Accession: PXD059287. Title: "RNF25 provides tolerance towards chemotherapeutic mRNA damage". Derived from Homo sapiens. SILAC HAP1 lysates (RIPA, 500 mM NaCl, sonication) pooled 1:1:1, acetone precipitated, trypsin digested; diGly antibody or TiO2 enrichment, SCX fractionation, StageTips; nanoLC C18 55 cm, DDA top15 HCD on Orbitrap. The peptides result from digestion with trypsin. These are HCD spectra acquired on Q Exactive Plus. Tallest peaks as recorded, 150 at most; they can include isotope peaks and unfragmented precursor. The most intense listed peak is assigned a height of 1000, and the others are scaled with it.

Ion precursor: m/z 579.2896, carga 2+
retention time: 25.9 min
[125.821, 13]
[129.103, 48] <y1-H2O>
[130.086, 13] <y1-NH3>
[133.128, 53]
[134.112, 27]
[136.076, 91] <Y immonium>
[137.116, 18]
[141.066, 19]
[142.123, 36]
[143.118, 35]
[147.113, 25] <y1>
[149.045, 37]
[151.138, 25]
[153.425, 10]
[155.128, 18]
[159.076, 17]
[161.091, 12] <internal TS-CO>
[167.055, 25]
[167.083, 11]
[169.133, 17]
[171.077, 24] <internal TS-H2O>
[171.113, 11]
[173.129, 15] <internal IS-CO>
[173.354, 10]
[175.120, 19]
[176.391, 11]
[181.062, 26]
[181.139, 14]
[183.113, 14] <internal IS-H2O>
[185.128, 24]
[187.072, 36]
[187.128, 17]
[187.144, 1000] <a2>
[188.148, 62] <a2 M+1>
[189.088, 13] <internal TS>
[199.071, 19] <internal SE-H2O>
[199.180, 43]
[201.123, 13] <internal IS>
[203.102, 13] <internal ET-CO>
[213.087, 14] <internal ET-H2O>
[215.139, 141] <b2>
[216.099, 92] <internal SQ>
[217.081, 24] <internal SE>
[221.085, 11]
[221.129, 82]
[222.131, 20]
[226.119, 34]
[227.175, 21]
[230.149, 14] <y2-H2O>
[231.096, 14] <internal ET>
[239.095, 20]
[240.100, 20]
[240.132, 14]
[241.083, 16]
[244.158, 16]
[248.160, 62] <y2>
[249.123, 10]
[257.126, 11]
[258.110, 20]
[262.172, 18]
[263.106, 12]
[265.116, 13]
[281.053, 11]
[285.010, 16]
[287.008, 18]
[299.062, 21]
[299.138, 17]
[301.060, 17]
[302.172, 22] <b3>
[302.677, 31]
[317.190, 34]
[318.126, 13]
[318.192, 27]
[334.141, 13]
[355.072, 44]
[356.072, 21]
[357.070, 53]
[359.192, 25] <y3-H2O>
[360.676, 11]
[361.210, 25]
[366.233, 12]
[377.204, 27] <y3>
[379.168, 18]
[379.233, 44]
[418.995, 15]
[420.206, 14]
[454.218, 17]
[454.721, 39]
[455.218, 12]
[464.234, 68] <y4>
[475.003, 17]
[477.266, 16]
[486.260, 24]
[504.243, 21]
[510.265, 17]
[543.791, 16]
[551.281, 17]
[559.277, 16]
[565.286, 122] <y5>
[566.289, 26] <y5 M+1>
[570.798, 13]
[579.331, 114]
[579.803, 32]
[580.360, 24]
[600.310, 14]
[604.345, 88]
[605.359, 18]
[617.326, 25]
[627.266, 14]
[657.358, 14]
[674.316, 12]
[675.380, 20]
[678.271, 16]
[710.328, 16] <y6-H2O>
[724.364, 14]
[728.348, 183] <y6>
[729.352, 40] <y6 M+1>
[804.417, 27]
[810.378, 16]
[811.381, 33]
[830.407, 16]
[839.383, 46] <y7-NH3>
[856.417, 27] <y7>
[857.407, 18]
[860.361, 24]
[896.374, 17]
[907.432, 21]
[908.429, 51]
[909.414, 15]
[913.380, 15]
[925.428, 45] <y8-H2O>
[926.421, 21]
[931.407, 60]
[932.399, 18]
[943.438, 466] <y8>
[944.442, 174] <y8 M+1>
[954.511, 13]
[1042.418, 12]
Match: TISQYTSETK
How sure: 0.99
Alternative assignments: nothing close
Molecular formula: C49H80N12O20
Calculated mass: 1156.5612 Da
Share of listed intensity explained: 56%
Bonds covered: 8 of 9
Protein: Afadin- and alpha-actinin-binding protein (SSX2IP, Q9Y2D8)
Protein positions: 18-27
Measured neutral mass: 1156.565 Da
Order not fixed by the main ion series: T1-I2